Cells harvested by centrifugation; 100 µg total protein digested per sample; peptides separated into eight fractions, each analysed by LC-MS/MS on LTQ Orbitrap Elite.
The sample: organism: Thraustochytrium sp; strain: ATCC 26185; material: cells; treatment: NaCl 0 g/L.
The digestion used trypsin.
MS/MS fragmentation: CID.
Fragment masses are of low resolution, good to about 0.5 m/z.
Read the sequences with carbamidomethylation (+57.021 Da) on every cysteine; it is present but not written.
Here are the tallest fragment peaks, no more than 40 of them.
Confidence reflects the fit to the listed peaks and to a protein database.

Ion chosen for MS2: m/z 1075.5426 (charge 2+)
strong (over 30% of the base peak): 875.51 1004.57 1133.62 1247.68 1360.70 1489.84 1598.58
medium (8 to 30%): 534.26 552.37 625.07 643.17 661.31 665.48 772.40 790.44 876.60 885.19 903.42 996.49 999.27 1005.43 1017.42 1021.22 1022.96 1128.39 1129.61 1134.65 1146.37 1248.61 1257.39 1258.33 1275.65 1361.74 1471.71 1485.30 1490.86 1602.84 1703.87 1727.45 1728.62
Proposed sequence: SAAGCTIELNEEPIIEYLK
ID confidence: firm
Modifications: only the fixed ones
Calculated monoisotopic mass: 2149.0613 Da
Share of listed intensity explained: 84%
Order taken from the database: S1-A2, A3-C5, P13-I14, E16-K19
Labelled peaks:
1247.68	y10
875.51	y7
1489.84	y12
1360.70	y11
1004.57	y8
1133.62	y9
1598.58	b15
552.37	y4
1275.65	b12
1490.86	y12 isotope
772.40	b8-H2O
1361.74	y11 isotope
1248.61	y10 isotope
1146.37	b11
1602.84	y13
903.42	b9
665.48	y5
643.17	b7-H2O
1703.87	y14
1471.71	y12-H2O
1017.42	b10
876.60	y7 isotope
1134.65	y9 isotope
790.44	b8
534.26	y4-H2O
996.49	y17^2+
661.31	b7
1005.43	y8 isotope
1022.96	y18-H2O^2+